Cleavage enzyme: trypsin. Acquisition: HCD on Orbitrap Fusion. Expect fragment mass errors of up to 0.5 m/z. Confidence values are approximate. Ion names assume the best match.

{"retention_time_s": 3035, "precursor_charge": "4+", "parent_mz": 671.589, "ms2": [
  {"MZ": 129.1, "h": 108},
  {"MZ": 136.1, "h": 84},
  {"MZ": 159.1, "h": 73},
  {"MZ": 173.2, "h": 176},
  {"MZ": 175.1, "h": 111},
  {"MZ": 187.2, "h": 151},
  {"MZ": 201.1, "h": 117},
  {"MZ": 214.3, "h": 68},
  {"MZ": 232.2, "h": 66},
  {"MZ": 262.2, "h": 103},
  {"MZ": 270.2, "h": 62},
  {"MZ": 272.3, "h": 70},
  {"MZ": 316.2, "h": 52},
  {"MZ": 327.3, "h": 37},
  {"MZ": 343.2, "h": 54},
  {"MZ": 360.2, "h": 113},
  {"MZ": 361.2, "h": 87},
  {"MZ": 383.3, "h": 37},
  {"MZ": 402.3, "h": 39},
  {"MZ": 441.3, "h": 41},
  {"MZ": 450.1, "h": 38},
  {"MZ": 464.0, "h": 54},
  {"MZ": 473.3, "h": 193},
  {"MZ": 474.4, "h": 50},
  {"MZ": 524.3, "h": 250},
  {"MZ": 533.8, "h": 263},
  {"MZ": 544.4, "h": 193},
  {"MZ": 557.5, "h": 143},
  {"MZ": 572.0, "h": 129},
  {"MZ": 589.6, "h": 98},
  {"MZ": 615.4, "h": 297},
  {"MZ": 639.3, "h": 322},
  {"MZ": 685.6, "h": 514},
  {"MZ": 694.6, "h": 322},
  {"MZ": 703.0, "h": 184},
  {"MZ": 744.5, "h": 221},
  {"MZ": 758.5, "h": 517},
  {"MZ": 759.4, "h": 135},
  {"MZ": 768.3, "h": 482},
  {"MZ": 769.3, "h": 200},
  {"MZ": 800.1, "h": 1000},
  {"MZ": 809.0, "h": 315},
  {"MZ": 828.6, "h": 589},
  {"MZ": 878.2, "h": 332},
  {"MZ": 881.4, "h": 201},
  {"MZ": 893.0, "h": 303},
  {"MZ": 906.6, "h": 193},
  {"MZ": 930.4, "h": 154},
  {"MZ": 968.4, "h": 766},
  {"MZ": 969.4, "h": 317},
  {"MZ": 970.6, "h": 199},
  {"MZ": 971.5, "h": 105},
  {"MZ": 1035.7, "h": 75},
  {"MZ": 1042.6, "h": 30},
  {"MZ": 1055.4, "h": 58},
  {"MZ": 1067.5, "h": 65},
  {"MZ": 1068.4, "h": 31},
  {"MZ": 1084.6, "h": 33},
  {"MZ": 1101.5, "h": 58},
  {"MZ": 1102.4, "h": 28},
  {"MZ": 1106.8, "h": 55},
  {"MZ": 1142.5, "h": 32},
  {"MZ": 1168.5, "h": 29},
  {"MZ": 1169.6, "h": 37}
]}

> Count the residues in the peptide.
24 residues long.

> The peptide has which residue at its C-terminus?
R = arginine.

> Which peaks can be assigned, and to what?
y1 +R at 175.1 | y2 +S at 262.2 | y3 +V at 361.2 | y4 +Y at 524.3 | y5 +D at 639.3 | y6 +E at 768.3 | y7 +L at 881.4 | y7^2+ at 441.3 | y8 +S at 968.4 | y9 +V at 1067.5 | y10 +T at 1168.5 | y15^2+ at 828.6 | b3 +LLR at 383.3 | b8^2+ at 464.0 | b10^2+ +TD at 572.0 | b11^2+ +S at 615.4 | b13^2+ +SA at 694.6 | b14^2+ +Q at 758.5 | b15^2+ +T at 809.0 | y3-H2O at 343.2 | b13-H2O^2+ at 685.6 | b15-H2O^2+ at 800.1 | b17-H2O^2+ at 893.0 | imm. Y at 136.1 | y6 iso1 at 769.3 | y8 iso1 at 969.4

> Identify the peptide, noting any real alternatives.
LLRFASTHTDSSAQTVSLEDYVSR
Match confidence: near certain, 99%

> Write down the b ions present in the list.
b3, b8, b10, b11, b13, b14 and b15.

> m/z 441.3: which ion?
The ion at m/z 441.3 is y7^2+, corresponding to the last 7 residues (LEDYVSR), charge 2+.